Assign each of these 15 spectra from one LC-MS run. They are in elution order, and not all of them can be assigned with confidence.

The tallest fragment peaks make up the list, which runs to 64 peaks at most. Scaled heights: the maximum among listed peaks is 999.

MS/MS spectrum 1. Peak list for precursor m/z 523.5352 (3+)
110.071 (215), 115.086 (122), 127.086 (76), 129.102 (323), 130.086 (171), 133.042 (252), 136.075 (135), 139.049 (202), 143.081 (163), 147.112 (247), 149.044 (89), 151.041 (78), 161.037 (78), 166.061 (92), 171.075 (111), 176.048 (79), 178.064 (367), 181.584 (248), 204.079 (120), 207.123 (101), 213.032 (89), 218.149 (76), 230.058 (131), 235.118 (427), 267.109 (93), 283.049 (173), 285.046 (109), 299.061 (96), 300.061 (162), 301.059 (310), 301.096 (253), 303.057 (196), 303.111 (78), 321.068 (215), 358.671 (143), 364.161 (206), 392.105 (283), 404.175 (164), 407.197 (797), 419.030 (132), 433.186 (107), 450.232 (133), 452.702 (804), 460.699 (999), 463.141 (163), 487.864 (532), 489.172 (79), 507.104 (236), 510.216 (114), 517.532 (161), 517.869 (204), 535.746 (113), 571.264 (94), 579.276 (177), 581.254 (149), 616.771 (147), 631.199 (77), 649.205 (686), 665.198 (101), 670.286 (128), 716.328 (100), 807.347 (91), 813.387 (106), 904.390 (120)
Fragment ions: nothing assigned
Potential peptides: none found
Neutral mass: 1567.584 Da

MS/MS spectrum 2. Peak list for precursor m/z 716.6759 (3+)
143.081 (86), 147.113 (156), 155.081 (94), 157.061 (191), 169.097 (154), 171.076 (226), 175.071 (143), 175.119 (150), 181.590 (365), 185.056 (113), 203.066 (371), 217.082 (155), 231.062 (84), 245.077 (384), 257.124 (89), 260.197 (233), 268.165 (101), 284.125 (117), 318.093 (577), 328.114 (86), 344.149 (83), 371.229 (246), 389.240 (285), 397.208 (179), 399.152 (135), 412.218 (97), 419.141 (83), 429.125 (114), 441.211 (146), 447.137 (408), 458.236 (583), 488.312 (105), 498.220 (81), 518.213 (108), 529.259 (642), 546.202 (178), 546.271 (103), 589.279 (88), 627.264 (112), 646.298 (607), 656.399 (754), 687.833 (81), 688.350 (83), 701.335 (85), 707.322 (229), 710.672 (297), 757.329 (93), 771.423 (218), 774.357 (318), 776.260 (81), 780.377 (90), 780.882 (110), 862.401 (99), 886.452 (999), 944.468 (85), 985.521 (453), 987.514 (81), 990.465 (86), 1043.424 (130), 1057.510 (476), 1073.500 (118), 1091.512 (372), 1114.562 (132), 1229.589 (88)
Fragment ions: y1 = 175.12; b4 = 257.12; internal PGE = 284.13; internal P(ox)GLQ = 412.22; y4-NH3 = 441.21; y4 = 458.24; y10++ = 529.26; y5 = 589.28; y6 = 646.30; parent-H2O+++ = 710.67; y7-NH3 = 757.33; y7 = 774.36; b11 = 862.40; y9 = 944.47; b13 = 990.47; y10 = 1057.51; b14-H2O = 1073.50; b14 = 1091.51
Potential peptides:
1. GAAGPP(ox)GPP(ox)GAAGTP(ox)GLQGMPGER | 30%
Neutral mass: 2147.006 Da

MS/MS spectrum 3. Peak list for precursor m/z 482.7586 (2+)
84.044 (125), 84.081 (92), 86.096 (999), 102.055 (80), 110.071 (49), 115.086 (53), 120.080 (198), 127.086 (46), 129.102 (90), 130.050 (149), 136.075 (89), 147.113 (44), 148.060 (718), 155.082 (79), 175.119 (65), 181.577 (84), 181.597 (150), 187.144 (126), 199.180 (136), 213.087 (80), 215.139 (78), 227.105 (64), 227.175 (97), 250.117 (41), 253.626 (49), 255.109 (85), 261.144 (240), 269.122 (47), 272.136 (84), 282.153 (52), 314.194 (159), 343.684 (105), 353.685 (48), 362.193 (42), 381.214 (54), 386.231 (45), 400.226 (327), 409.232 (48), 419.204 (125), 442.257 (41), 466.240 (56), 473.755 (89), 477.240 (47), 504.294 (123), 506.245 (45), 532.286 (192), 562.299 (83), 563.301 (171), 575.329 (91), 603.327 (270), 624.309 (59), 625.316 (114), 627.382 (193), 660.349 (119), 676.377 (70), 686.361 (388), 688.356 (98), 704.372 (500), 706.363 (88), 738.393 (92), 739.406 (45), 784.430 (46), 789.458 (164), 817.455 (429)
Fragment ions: Imm-E-H2O = 84.04; Imm-L/I = 86.10; Imm-E = 102.06; Imm-F = 120.08; y1-H2O = 130.05; y1 = 148.06; internal TL-CO = 187.14; internal TL = 215.14; b2-NH3 = 255.11; y2 = 261.14; b2 = 272.14; b6-H2O++ = 343.68; y3 = 362.19; b7-H2O++ = 400.23; b7++ = 409.23; b3 = 419.20; parent-H2O++ = 473.76; a4 = 504.29; b4 = 532.29; a5 = 575.33; b5 = 603.33; a6 = 676.38; b6-H2O = 686.36; b6 = 704.37; a7 = 789.46; b7 = 817.46
Potential peptides:
1. RDFIATLE | 99%
Elemental formula: C43H69N11O14; Explained intensity: 66%; Neutral mass: 963.503 Da

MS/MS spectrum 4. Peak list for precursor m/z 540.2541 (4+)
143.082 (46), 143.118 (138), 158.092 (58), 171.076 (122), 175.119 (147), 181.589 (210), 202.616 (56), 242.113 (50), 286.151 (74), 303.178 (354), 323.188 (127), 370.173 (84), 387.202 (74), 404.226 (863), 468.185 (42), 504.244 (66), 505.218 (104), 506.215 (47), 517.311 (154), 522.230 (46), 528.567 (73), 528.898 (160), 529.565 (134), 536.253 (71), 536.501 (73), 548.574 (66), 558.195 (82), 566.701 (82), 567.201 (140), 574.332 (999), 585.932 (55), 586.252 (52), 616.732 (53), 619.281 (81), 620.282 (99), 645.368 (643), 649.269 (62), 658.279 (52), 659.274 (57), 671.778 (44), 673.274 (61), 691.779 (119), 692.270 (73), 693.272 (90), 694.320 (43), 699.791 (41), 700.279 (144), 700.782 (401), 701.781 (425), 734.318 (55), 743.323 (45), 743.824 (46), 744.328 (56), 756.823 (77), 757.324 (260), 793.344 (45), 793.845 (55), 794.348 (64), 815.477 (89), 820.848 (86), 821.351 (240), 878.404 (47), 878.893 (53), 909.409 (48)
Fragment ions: nothing assigned
Potential peptides: no confident match
Neutral mass: 2156.987 Da

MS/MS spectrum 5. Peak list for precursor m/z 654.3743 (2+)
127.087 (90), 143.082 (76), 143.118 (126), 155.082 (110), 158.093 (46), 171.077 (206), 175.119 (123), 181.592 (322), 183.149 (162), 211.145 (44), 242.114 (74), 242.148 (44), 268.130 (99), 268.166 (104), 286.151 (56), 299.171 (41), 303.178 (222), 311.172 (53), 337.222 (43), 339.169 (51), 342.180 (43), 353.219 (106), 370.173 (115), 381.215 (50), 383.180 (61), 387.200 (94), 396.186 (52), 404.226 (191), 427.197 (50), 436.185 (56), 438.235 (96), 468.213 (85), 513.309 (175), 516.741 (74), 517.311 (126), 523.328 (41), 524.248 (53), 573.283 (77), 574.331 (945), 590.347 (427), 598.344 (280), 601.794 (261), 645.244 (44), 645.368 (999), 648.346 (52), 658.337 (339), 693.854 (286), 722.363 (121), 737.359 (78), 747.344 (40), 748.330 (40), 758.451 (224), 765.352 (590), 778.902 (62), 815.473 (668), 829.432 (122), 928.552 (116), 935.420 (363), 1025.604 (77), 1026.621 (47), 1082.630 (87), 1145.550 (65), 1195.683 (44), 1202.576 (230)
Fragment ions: internal PG-CO = 127.09; internal PG = 155.08; y1-NH3 = 158.09; y1 = 175.12; internal PL-CO = 183.15; internal PL = 211.15; internal GIA = 242.15; internal GPL = 268.17; y3-NH3 = 286.15; internal GIAG = 299.17; y3 = 303.18; y4-NH3 = 387.20; y4 = 404.23; y11++ = 513.31; y5 = 517.31; y6 = 574.33; y13++ = 590.35; y7 = 645.37; y8 = 758.45; y9 = 815.47; y10 = 928.55; y11 = 1025.60; y12 = 1082.63
Potential peptides:
1. GAPGPLGIAGITGAR | 99%
Elemental formula: C57H98N18O17; Explained intensity: 50%; Neutral mass: 1306.734 Da

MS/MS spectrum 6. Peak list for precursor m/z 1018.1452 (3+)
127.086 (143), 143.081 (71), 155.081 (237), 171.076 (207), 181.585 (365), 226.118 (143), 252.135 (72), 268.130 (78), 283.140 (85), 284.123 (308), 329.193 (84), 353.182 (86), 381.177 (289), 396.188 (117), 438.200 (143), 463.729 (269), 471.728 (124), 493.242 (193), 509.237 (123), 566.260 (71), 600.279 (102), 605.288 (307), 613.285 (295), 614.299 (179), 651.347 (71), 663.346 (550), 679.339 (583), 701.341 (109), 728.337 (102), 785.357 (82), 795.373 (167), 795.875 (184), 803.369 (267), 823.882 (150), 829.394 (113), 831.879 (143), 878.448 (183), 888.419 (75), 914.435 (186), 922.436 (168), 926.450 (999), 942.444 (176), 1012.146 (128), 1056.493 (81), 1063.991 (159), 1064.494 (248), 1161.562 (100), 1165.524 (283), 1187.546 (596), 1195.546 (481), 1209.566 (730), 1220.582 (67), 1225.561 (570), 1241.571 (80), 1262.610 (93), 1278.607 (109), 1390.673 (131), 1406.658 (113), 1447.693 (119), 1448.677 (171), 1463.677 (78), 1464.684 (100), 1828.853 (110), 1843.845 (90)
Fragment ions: internal GAP = 226.12; internal PGP = 252.14; internal P(ox)GP = 268.13; internal GPQ = 283.14; internal GEP = 284.12; y3 = 329.19; internal P(ox)GPP(ox) = 381.18; internal QGPP(ox) = 396.19; internal P(ox)GPP(ox)G = 438.20; y10++ = 463.73; internal PP(ox)GAPG = 493.24; internal P(ox)GPP(ox)GA = 509.24; y13++ = 605.29; a8 = 651.35; b8 = 679.34; y7 = 701.34; y17++ = 803.37; y9 = 829.39; y18++ = 831.88; y10 = 926.45; parent-H2O+++ = 1012.15; y25++ = 1187.55; y13 = 1209.57; b14 = 1262.61; b15 = 1390.67; b16 = 1447.69; b20 = 1843.85
Potential peptides:
1. GLP(ox)GPP(ox)GAPGPQGFQGPP(ox)GEPGEPGASGPMGPR | 20%
2. GLP(ox)GPPGAP(ox)GPQGFQGPP(ox)GEPGEPGASGPMGPR | 15%
Neutral mass: 3051.414 Da

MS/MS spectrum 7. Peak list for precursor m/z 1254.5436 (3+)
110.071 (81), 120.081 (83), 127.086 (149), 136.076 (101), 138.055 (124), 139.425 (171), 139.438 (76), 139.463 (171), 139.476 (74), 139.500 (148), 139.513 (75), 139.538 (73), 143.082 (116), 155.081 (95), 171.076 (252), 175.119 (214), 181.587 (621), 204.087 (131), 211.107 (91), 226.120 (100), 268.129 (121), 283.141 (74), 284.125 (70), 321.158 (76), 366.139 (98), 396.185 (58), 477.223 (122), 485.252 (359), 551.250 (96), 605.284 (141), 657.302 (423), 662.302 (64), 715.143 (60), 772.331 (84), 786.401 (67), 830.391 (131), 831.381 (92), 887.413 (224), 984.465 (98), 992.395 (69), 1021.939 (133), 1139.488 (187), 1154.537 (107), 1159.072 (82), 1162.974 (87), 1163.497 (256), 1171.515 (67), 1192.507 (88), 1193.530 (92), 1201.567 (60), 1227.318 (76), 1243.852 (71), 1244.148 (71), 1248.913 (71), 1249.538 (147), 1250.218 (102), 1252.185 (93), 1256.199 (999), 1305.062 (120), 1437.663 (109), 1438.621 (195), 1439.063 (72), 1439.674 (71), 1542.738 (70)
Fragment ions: Imm-H = 110.07; Imm-F = 120.08; a2 = 127.09; Imm-Y = 136.08; b2 = 155.08; y1 = 175.12; internal GPA = 226.12; internal GPP(ox) = 268.13; b3 = 283.14; internal P(ox)GP(ox) = 284.13; y2-NH3 = 321.16; b5 = 477.22; y3 = 485.25; internal PP(ox)GP(ox)P(ox)G = 551.25; b6 = 605.28; y5 = 657.30; b7 = 662.30; y6 = 772.33; b9 = 830.39; b10 = 887.41; b11 = 984.47; y8 = 992.40; y9 = 1139.49; b13 = 1154.54; y22++ = 1162.97; b16 = 1437.66
Potential peptides:
1. GPQGHQGPAGPP(ox)GP(ox)P(ox)GP(ox)P(ox)GPP(ox)GVSGGGYDFGYDGDFYR | 15%
2. GPQGHQGPAGPP(ox)GP(ox)P(ox)GPP(ox)GP(ox)P(ox)GVSGGGYDFGYDGDFYR | 15%
Neutral mass: 3760.609 Da

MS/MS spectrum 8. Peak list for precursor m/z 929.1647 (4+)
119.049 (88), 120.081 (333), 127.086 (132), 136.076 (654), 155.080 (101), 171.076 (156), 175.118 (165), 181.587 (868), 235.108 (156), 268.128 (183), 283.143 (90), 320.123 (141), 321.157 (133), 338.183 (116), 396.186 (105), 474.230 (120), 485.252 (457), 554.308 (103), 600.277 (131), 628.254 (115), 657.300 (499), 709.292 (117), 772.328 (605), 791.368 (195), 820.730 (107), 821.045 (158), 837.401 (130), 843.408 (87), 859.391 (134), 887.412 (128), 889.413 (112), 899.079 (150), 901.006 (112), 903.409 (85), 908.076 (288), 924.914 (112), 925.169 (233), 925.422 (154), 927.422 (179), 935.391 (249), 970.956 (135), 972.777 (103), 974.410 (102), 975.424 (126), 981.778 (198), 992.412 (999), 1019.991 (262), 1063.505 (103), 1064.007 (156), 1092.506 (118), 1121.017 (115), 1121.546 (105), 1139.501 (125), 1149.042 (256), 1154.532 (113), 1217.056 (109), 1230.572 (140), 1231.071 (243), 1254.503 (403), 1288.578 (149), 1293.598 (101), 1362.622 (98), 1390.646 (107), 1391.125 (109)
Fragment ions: Imm-F = 120.08; a2 = 127.09; Imm-Y = 136.08; b2 = 155.08; internal P(ox)G = 171.08; y1 = 175.12; internal GPP(ox) = 268.13; b3 = 283.14; internal DFG = 320.12; y2-NH3 = 321.16; y2 = 338.18; y3 = 485.25; y4 = 600.28; y5 = 657.30; y11++ = 709.29; y6 = 772.33; b10 = 887.41; parent-NH3++++ = 924.91; parent-NH3++++ isotope = 925.17; parent-NH3++++ 2nd isotope = 925.42; y7 = 935.39; y8-H2O = 974.41; y8 = 992.41; b23++ = 1019.99; b24++ = 1063.51; b24++ isotope = 1064.01; b27++ = 1149.04; b13 = 1154.53; b28++ = 1230.57; b28++ isotope = 1231.07; y10 = 1254.50; b15-H2O = 1362.62
Potential peptides:
1. GPQGHQGPAGPP(ox)GP(ox)P(ox)GPPGPPGVSGGGYDFGYDGDFYR | 15%
2. GPQGHQGPAGPP(ox)GPP(ox)GP(ox)PGPPGVSGGGYDFGYDGDFYR | 15%
Neutral mass: 3712.630 Da

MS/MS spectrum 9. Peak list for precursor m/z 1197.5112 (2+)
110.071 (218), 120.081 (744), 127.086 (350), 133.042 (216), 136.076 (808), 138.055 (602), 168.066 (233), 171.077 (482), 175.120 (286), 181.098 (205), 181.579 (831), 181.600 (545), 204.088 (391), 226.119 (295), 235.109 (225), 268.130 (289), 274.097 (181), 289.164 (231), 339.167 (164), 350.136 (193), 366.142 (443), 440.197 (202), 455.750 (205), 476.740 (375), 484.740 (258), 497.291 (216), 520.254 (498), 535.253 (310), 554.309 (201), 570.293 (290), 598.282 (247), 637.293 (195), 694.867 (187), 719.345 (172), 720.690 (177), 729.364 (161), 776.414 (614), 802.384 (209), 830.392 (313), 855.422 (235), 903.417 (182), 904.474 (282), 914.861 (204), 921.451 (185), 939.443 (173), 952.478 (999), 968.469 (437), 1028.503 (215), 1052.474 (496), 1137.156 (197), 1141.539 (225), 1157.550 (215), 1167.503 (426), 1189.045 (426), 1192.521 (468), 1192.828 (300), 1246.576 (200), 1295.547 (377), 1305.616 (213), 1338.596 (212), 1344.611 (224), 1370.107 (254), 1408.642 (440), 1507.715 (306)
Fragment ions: Imm-F = 120.08; Imm-Y = 136.08; y1 = 175.12; y2 = 289.16; b3 = 350.14; y5 = 520.25; y8-H2O = 903.42; y9 = 1052.47; y10 = 1167.50; y11 = 1295.55; y12 = 1408.64; y13 = 1507.72
Potential peptides:
1. EGYC(cam)FTEVLQN(deam)MC(cam)QIGSSNR | 90%
Elemental formula: C98H152N28O36S3; Explained intensity: 24%; Neutral mass: 2393.008 Da

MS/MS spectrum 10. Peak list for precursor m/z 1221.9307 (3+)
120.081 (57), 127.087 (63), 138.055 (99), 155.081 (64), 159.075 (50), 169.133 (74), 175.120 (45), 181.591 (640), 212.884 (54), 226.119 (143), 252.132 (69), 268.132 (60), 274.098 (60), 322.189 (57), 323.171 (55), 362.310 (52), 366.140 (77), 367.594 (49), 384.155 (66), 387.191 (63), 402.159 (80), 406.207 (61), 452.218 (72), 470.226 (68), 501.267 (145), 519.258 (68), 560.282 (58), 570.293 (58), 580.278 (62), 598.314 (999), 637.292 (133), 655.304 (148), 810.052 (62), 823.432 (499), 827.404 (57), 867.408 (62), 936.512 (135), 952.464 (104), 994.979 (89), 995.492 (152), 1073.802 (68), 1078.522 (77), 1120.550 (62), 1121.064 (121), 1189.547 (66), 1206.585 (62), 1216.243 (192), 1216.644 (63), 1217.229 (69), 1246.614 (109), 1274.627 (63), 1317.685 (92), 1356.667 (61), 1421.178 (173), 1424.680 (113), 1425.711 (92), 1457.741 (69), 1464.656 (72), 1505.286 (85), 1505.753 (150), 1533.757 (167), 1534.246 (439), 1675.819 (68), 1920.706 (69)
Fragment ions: Imm-F = 120.08; internal GP-CO = 127.09; internal GP = 155.08; b2 = 159.08; internal PQ = 226.12; internal GPP = 252.13; b3 = 274.10; internal PQP = 323.17; b5-H2O = 384.16; y3-NH3 = 387.19; b5 = 402.16; internal PGPPG = 406.21; y4 = 501.27; internal PP(ox)GPPG = 519.26; b7-H2O = 580.28; y5 = 598.31; b8-H2O = 637.29; b8 = 655.30; y7 = 823.43; y8 = 936.51; y18++ = 994.98; y21++ = 1120.55; parent-NH3+++ = 1216.24; y25++ = 1274.63; y11 = 1317.69; b17 = 1424.68; y31++ = 1533.76; y31++ isotope = 1534.25; b20 = 1675.82
Potential peptides:
1. TGDAGPVGPP(ox)GPPGPPGPPGPPSAGFDFSFLPQPPQEK | 15%
2. TGDAGPVGPPGPP(ox)GPPGPPGPPSAGFDFSFLPQPPQEK | 15%
Neutral mass: 3662.770 Da

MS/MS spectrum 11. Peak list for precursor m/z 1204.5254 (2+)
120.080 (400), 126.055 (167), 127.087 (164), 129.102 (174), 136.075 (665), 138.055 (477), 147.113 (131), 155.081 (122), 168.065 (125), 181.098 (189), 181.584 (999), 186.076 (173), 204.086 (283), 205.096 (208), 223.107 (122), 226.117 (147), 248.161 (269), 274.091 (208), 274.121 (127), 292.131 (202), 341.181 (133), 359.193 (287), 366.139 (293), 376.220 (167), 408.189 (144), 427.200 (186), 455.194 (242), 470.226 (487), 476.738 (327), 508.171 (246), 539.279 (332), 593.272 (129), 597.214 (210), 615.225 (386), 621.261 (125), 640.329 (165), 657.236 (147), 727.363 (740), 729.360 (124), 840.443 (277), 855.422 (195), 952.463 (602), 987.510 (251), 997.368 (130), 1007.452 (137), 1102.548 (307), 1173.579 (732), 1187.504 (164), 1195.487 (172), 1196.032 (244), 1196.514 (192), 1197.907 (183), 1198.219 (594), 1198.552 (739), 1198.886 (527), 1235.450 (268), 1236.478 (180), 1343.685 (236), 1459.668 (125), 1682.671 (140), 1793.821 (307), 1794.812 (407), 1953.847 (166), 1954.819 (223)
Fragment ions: Imm-F = 120.08; y1-H2O = 129.10; Imm-Y = 136.08; y1 = 147.11; b2 = 205.10; y2 = 248.16; b3-H2O = 274.12; b3 = 292.13; y3-NH3 = 359.19; y3 = 376.22; a4 = 427.20; b4 = 455.19; internal PTTC(triox)G = 508.17; y4 = 539.28; b5-H2O = 597.21; b5 = 615.23; y5 = 640.33; y6 = 727.36; y7 = 840.44; y8 = 987.51; y9 = 1102.55; y10 = 1173.58; parent-NH3++ = 1196.03; b11 = 1235.45; y12 = 1343.69; y16 = 1793.82; y16 isotope = 1794.81; y17 = 1953.85
Potential peptides:
1. FGSYC(cam)PTTC(triox)GIADFLSTYQTK | 85%
Elemental formula: C105H154N24O37S2; Explained intensity: 47%; Neutral mass: 2407.036 Da

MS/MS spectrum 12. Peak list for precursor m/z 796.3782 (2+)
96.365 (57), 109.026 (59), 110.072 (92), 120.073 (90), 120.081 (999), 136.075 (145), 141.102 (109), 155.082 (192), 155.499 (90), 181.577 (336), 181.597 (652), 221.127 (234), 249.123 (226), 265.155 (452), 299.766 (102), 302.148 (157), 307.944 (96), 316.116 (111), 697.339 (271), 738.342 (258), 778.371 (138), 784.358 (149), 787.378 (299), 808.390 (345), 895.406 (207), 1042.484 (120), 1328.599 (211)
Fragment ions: Imm-F = 120.08; internal PG = 155.08; a2 = 221.13; b2 = 249.12; y2 = 265.16; internal FPG = 302.15; b6 = 697.34; b7 = 784.36; parent-H2O++ = 787.38; y7 = 808.39; y8 = 895.41; y9 = 1042.48
Potential peptides:
1. TFPGFFSPM(ox)LGEFV | 65%
2. TFPGFFSP(ox)MLGEFV | 20%
Neutral mass: 1590.742 Da

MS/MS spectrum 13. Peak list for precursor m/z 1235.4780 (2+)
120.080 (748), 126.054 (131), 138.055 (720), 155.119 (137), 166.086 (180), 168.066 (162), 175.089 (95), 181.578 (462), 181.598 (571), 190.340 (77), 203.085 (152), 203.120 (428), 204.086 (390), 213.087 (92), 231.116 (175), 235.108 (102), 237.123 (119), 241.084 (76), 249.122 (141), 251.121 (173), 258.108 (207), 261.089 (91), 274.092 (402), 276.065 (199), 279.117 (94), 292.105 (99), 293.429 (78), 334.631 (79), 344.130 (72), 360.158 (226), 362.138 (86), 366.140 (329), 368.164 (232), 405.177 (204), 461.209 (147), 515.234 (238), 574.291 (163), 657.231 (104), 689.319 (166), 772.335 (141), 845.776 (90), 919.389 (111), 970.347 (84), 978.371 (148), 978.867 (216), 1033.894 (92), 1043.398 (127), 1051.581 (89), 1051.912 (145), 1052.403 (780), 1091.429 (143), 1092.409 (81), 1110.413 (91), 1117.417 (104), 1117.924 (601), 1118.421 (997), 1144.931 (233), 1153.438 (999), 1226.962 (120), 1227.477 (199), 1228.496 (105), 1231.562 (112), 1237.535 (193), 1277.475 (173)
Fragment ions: Imm-F = 120.08; y1 = 166.09; a2 = 203.12; b2 = 231.12; y2 = 237.12; internal MET-H2O = 344.13; b3 = 360.16; internal MET = 362.14; y3 = 368.16; internal FQE = 405.18; b4 = 461.21; y4 = 515.23; b5 = 574.29; b6 = 689.32; y6 = 772.34; parent-NH3++ = 1226.96
Potential peptides:
1. VMETLDNDGDGEC(cam)DFQEFMAF | 99%
Elemental formula: C104H148N24O40S3; Explained intensity: 24%; Neutral mass: 2468.941 Da

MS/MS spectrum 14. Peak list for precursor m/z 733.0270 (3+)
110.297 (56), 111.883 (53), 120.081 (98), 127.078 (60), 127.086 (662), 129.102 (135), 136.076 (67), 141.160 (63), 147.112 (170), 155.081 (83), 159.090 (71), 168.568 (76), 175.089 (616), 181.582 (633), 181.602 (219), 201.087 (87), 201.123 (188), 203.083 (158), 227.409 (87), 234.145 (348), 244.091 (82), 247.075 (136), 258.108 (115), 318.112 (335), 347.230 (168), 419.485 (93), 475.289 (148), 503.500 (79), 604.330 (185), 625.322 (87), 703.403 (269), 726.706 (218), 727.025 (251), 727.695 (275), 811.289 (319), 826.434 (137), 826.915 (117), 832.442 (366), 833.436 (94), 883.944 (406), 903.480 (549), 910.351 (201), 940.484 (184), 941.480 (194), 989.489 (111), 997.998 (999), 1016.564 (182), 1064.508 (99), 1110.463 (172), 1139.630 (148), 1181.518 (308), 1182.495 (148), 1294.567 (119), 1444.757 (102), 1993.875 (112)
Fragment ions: y1-H2O = 129.10; y1 = 147.11; a2 = 175.09; internal AE = 201.09; internal LS = 201.12; b2 = 203.08; y2 = 234.15; internal DQ = 244.09; internal MD = 247.08; internal EQ = 258.11; b3 = 318.11; y3 = 347.23; y4 = 475.29; y5 = 604.33; y6 = 703.40; parent-H2O+++ = 727.03; b7 = 811.29; y15++ = 826.43; y7 = 832.44; y16++ = 883.94; y8 = 903.48; b8 = 910.35; y17++ = 940.48; y18-NH3++ = 989.49; y18++ = 998.00; y9 = 1016.56; b10 = 1110.46; b11 = 1181.52
Potential peptides:
1. AMDLDQDVLSALAEVEQLSK with a sodium ion in place of a proton (+21.982 Da); the site is not settled | 90%
Neutral mass: 2196.059 Da

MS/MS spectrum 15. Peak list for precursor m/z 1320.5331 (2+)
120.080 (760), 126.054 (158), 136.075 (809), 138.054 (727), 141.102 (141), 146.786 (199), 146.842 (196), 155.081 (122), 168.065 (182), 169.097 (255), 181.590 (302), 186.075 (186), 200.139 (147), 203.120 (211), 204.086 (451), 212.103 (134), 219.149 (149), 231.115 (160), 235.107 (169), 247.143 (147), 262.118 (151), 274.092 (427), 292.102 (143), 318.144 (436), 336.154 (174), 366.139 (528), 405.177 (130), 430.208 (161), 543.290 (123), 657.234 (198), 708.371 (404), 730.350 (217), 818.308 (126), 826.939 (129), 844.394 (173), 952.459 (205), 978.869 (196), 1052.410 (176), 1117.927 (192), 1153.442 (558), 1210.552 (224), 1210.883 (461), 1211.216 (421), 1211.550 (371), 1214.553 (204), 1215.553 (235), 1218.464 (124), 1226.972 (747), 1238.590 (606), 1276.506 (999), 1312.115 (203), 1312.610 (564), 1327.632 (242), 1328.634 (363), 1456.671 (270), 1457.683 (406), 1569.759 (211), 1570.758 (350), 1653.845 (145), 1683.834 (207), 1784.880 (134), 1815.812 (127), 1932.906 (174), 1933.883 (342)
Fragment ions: Imm-F = 120.08; a2 = 203.12; b2 = 231.12; b12 = 1276.51
Potential peptides:
1. VMETLDNDGDGEC(cam)DFQEFMAFVA | 40%
Neutral mass: 2639.052 Da

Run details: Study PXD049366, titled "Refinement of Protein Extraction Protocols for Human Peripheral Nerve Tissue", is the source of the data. Biological source: Homo sapiens. Sample details: material: sural nerve tissue, fresh frozen; extract: 8 M urea, Bioruptor sonication. The proteins underwent trypsin digestion. How were the spectra acquired? On Orbitrap Eclipse, using HCD.